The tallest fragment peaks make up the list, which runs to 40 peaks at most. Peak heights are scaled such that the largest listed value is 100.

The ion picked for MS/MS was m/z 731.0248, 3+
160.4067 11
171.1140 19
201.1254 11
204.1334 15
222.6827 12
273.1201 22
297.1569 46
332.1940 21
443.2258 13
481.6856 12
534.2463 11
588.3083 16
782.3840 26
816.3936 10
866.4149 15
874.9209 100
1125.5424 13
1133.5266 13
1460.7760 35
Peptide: VASGQPAQAQQSQQGHAQGGAGK, highly likely
Modifications: none
Chemical formula: C88H143N33O33
Theoretical neutral mass: 2190.0526 Da
Precursor mass error: -0.0 ppm
Share of listed intensity explained: 73%
Cleavages seen: 7 of 22
Neutral mass: 2190.053 Da
Matched peaks: 204.1334 -> y2; 332.1940 -> y4; 588.3083 -> y7; 782.3840 -> y9; 1125.5424 -> y12; 874.9209 -> y18++; 171.1140 -> b2; 443.2258 -> b5; 866.4149 -> y18-NH3++; 297.1569 -> b4-H2O; 273.1201 -> int(SGQ)

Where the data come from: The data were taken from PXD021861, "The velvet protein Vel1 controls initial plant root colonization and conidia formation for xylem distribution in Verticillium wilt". Sample from Verticillium dahliae JR2. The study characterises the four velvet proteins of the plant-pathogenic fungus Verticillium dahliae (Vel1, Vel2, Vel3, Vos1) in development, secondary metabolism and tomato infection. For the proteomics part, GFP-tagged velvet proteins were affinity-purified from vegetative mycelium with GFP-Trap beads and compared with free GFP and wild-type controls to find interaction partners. Experimental condition: strain: JR2; material: mycelium; medium: potato dextrose medium; time: 72 h growth; extract: GFP-Trap affinity pull-down. Proteins were cut into peptides with trypsin. The instrument in this experiment was Q Exactive HF. Multiply charged fragments may be listed at their singly charged m/z, since the data were charge-deconvoluted.